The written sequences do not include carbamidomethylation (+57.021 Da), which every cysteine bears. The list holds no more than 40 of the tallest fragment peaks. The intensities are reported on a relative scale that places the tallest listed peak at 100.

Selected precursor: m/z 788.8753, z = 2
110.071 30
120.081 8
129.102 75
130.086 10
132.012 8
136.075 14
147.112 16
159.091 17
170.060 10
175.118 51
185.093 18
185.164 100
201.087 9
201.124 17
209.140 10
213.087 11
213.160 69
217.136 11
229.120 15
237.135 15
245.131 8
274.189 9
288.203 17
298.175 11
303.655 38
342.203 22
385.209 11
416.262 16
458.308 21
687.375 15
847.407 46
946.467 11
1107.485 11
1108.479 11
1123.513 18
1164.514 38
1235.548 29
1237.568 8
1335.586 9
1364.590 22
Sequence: none found
Observed mass: 1575.736 Da

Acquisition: Organisms in this study: Caenorhabditis elegans and Homo sapiens. For digestion, trypsin was used. MS/MS on Q Exactive HF, fragmentation by HCD.